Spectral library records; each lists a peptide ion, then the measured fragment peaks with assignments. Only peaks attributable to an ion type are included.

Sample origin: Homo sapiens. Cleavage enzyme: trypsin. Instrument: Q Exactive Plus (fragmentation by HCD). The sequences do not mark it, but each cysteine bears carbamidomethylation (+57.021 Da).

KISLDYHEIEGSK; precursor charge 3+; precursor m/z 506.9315
101.108	4	a1+
102.055	7	E immonium
110.071	39	H immonium
129.102	100	y1-H2O+
130.086	18	y1-NH3+
136.076	25	Y immonium
147.113	23	y1+
234.145	5	y2+
242.187	4	b2+
291.166	17	y3+
316.149	11	internal-SLD
400.200	20	y7++
402.200	5	y4-H2O+
420.208	9	y4+
429.235	4	internal-ISLD
430.173	4	internal-YHE
481.732	15	y8++
485.239	3	b8-NH3++
493.753	6	b8++
533.293	12	y5+
539.244	10	y9++
550.294	4	b9++
557.329	5	b5+
595.787	6	y10++
630.293	5	y11-H2O++
639.303	23	y11++
662.335	22	y6+
695.844	7	y12++
720.388	4	b6+
799.393	15	y7+
962.455	6	y8+
1077.484	10	y9+
Chance of being right: 99%

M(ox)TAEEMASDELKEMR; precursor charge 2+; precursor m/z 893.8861
102.055	19	E immonium
173.092	11	internal-TA
175.119	43	y1+
221.095	24	a2+
231.081	12	b2-H2O+
249.090	100	b2+
306.160	38	y2+
320.126	26	b3+
435.203	21	y3+
449.170	22	b4+
563.300	14	y4+
578.208	31	b5+
676.377	17	y5+
805.424	46	y6+
861.885	14	precursor-CH4SO++
862.383	19	precursor-CH4SO++ iso1
920.445	13	y7+
1007.479	72	y8+
1078.517	97	y9+
1209.565	87	y10+
1338.589	43	y11+
1467.622	33	y12+
Chance of being right: 99%